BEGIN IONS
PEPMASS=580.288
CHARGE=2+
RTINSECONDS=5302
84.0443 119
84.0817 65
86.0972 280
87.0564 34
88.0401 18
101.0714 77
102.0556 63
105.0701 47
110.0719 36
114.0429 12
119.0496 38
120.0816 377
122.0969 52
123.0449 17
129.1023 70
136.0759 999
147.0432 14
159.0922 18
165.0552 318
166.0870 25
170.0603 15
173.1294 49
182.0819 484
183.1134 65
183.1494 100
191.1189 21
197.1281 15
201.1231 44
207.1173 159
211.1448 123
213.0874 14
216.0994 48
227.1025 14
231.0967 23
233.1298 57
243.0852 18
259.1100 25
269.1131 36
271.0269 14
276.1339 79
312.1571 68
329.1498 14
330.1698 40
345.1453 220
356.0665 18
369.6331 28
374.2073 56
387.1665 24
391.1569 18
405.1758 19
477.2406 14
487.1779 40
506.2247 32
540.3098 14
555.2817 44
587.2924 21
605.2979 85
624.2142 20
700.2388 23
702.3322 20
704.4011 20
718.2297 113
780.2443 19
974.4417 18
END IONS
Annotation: {"84.04": "E-H2O immonium", "86.10": "L/I immonium", "101.07": "Q immonium", "102.06": "E immonium", "120.08": "F immonium", "136.08": "Y immonium", "173.13": "a(2)", "182.08": "y(1)", "183.11": "b(2)-H2O", "183.15": "internal-PL-CO", "201.12": "b(2)", "211.14": "internal-PL", "213.09": "internal-TE-H2O", "231.10": "internal-TE", "276.13": "internal-FQ", "312.16": "b(3)-H2O", "330.17": "b(3)", "345.15": "y(2)", "374.21": "internal-PLY", "387.17": "internal-EFQ-H2O", "405.18": "internal-EFQ", "477.24": "b(4)", "506.22": "internal-TEFQ", "555.28": "y(4)", "587.29": "b(5)-H2O", "605.30": "b(5)", "702.33": "b(6)"}
Top hit: VTEFQPLYY
How sure: 99%
PTMs: none
Molecular formula: C57H78N10O16
Calculated mass: 1158.5597 Da
Intensity explained: 70%
Bonds covered: 7 of 8
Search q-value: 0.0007
Protein: Phenylalanine-4-hydroxylase (PAH, P00439)
Organism: Homo sapiens
Neutral mass: 1158.561 Da

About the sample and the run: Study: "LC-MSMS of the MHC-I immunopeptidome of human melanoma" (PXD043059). The sample material stems from Homo sapiens. Sample details: extract: MHC class I immunoprecipitated peptides. Was there a digestion step? No, the peptides were measured without protease treatment. Instrument for these spectra: orbitrap.